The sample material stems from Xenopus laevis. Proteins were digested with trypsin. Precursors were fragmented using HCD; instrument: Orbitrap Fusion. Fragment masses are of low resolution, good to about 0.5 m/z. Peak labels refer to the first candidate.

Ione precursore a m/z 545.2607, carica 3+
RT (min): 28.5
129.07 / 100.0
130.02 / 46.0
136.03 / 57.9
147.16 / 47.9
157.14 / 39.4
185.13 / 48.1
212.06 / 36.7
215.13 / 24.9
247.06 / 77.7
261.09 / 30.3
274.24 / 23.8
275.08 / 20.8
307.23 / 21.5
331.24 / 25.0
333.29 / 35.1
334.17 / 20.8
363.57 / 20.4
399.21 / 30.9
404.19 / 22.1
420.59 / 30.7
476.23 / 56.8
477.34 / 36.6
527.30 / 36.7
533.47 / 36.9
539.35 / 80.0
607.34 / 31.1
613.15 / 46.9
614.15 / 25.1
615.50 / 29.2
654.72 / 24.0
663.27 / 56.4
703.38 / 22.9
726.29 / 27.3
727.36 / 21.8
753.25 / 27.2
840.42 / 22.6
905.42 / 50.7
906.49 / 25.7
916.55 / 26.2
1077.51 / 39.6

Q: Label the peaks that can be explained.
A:
147.16  y1+
476.23  y4+
613.15  y5+
307.23  y5++
726.29  y6+
363.57  y6++
840.42  y7+
420.59  y7++
607.34  y10++
753.25  y12++
129.07  y1-H2O+
404.19  b3-NH3+
539.35  p-H2O+++
136.03  imm Y
614.15  y5+ isotope

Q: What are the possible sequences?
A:
1. QYEMELNLHNNTK (99%)

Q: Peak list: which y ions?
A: y1, y4, y5, y6, y7, y10 and y12.

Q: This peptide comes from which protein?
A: Nucleoprotein TPR (tpr, Q5EE04), residues 553 to 565; the same sequence is also encoded elsewhere (other genes: 2).

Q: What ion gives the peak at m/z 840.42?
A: Identity of m/z 840.42: y7+ - the last 7 residues (NLHNNTK), charge 1+.

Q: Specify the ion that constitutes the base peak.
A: The peak at m/z 129.07 belongs to y1-H2O+, i.e. the last residue (K), charge 1+ after loss of water.